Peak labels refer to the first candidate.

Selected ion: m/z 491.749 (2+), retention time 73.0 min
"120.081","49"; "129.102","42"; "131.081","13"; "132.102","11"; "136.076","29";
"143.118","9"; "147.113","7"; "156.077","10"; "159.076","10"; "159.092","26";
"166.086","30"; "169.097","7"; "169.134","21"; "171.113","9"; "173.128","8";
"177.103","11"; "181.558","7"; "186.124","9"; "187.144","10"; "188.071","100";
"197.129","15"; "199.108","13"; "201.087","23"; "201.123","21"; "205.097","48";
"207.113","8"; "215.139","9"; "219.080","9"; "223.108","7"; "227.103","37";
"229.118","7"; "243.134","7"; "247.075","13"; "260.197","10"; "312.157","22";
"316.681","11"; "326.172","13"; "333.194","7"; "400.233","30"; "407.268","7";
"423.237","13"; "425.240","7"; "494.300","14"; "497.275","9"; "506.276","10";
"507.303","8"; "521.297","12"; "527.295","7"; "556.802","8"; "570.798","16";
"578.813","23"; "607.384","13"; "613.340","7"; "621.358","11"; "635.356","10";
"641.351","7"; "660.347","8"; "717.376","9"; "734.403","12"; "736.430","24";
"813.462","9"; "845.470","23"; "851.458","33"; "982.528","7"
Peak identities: {"120.081": "immonium F", "129.102": "y1-H2O", "851.458": "y7", "736.430": "y6", "494.300": "y4", "247.075": "b2", "607.384": "y5", "260.197": "y2", "219.080": "a2", "407.268": "y3", "147.113": "y1"}
ID: MDEISFLK [99%]
Molecular formula: C44H71N9O14S | Calculated monoisotopic mass: 981.4841 Da | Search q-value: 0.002 | Protein's organism: Homo sapiens | Neutral mass: 981.483 Da | Peptide ends: one end was not made by the enzyme | Residues whose order the peaks leave open: none

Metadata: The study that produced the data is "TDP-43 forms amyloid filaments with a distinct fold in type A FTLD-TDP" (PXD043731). The specimen is from Homo sapiens. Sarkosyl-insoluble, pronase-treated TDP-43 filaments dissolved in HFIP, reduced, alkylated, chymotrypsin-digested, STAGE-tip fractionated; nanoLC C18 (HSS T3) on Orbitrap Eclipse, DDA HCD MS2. Cleavage enzyme: chymotrypsin. MS instrument: Orbitrap Eclipse | fragmentation: HCD.